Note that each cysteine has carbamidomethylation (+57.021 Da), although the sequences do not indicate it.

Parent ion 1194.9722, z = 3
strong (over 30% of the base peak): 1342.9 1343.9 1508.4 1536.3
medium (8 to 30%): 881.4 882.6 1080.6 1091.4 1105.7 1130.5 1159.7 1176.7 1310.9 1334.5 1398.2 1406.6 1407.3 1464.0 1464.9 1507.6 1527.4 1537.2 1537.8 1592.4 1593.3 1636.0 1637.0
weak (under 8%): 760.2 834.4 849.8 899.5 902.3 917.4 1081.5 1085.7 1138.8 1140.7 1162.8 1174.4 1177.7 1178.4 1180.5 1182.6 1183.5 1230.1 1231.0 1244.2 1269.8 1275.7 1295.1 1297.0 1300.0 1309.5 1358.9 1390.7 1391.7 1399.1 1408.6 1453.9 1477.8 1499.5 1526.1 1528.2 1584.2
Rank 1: LGAASLGSNQPEAQVMIINAVKDVASALSDLISATK
Confidence in the match: highly likely
Mods: none
Monoisotopic mass: 3581.8975 Da
Precursor mass error: -0.8 ppm
Backbone bonds with an ion: 14 of 35
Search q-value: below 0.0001
Order not fixed by the main ion series: L1-A4, N9-Q10, P11-Q14, M16-I18, N19-K22, S26-L28, S29-K36
Fragment annotation: y8 at 834.4, b10-H2O at 881.4, b10 at 899.5, y18 2+ at 902.3, y21 2+ at 1080.6, y11 at 1105.7, y22 2+ at 1130.5, y12-NH3 at 1159.7, y12 at 1176.7, y12 isotope at 1177.7, y13 at 1275.7, y26 2+ at 1342.9, y14 at 1390.7, y14 isotope at 1391.7, y27 2+ or b15-NH3 at 1406.6, y28 2+ at 1464.0, y29 2+ at 1507.6, y30 2+ at 1536.3, b16-NH3 at 1537.8, y31 2+ at 1592.4, y32 2+ at 1636.0

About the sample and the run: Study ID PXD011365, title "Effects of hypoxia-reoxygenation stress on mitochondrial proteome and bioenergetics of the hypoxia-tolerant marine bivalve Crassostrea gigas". The specimen is from Magallana gigas. Sample details: material: gill mitochondria; extract: phosphoprotein-enriched mitochondrial proteins. Proteolytic enzyme: trypsin. Fragment tolerance: 0.5 m/z.